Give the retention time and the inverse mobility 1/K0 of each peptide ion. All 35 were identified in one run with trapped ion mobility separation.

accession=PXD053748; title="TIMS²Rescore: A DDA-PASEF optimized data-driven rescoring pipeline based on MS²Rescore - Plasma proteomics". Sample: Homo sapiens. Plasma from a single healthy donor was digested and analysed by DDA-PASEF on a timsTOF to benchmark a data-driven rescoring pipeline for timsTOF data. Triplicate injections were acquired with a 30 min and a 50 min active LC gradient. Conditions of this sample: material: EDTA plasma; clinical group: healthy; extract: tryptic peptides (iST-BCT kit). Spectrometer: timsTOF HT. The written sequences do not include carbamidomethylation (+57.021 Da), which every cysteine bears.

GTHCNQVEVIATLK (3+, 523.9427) RT 37.2 min; 1/K0 = 0.800
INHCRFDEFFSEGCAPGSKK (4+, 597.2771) RT 39.0 min; 1/K0 = 0.876
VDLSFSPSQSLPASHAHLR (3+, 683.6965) RT 45.6 min; 1/K0 = 0.928
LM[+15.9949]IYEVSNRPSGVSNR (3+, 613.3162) RT 37.4 min; 1/K0 = 0.891
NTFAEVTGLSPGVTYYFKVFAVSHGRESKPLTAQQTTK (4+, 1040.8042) RT 51.0 min; 1/K0 = 1.181
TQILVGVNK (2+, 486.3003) RT 30.9 min; 1/K0 = 0.839
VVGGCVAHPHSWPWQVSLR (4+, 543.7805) RT 48.0 min; 1/K0 = 0.878
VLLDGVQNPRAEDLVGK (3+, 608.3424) RT 45.8 min; 1/K0 = 0.830
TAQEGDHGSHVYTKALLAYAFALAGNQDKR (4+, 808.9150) RT 50.3 min; 1/K0 = 1.080
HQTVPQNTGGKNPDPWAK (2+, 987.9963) RT 20.3 min; 1/K0 = 1.174
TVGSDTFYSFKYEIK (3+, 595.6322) RT 47.9 min; 1/K0 = 0.884
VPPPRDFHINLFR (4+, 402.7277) RT 47.4 min; 1/K0 = 0.770
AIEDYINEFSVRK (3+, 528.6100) RT 48.5 min; 1/K0 = 0.826
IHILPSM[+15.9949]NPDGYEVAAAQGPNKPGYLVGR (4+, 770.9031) RT 47.0 min; 1/K0 = 1.024
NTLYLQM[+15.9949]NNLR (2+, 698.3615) RT 36.7 min; 1/K0 = 0.989
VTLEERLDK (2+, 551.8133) RT 22.8 min; 1/K0 = 0.903
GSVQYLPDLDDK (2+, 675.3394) RT 46.0 min; 1/K0 = 0.975
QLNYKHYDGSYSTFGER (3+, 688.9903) RT 31.0 min; 1/K0 = 0.865
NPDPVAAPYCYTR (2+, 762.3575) RT 36.6 min; 1/K0 = 1.000
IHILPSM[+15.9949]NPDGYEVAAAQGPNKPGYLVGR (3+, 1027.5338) RT 47.0 min; 1/K0 = 1.131
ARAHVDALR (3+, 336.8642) RT 7.2 min; 1/K0 = 0.731
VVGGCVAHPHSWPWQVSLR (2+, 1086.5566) RT 47.9 min; 1/K0 = 1.236
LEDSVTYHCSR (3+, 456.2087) RT 14.6 min; 1/K0 = 0.777
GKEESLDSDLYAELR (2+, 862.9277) RT 46.5 min; 1/K0 = 1.097
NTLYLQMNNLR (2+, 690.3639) RT 47.3 min; 1/K0 = 1.003
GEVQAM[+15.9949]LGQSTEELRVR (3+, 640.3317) RT 39.1 min; 1/K0 = 0.905
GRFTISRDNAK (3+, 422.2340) RT 11.2 min; 1/K0 = 0.753
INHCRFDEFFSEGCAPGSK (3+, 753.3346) RT 43.6 min; 1/K0 = 0.915
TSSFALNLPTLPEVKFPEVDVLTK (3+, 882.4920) RT 52.0 min; 1/K0 = 1.046
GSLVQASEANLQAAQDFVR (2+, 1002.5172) RT 50.5 min; 1/K0 = 1.199
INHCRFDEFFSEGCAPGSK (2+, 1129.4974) RT 43.6 min; 1/K0 = 1.230
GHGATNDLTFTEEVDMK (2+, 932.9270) RT 43.6 min; 1/K0 = 1.135
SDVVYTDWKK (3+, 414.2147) RT 27.5 min; 1/K0 = 0.747
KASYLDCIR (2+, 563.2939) RT 26.8 min; 1/K0 = 0.885
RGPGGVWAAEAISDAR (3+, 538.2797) RT 43.1 min; 1/K0 = 0.789